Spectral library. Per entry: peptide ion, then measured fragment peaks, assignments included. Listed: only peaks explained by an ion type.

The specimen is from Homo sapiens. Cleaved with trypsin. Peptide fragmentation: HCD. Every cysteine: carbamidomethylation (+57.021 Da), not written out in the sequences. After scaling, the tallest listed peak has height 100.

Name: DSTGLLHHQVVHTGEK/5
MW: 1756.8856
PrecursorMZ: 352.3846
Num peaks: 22
110.072 100 Imm-H
129.102 23 y1-H2O
130.087 25 y1-NH3
147.113 21 y1
175.072 33 a2
203.067 6 b2
217.616 6 y4^2
333.177 22 y3
345.518 6 y9^3
391.204 30 y10^3
421.255 10 GLLH internal
428.898 23 y11^3
434.224 29 y4
440.238 6 y8-H2O^2
466.594 7 y12^3
485.600 35 y13^3
502.254 6 HHQV internal
517.773 33 y9^2
553.273 8 y5-H2O
571.284 19 y5
586.302 23 y10^2
670.349 11 y6
Posterior probability: 99%

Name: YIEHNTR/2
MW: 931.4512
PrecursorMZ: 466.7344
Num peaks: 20
102.055 5 Imm-E
110.072 31 Imm-H
112.087 6 Imm-R-NH3
136.076 81 Imm-Y
175.119 29 y1
239.114 13 EH-CO internal
249.097 5 EH-H2O internal
249.160 85 a2
264.138 21 y4^2
267.107 6 EH internal
276.167 9 y2
277.154 16 b2
319.654 21 y5-H2O^2
328.659 8 y5^2
385.200 15 y6^2
390.210 19 y3
527.269 44 y4
638.299 12 y5-H2O
656.311 100 y5
769.397 15 y6
Posterior probability: 99%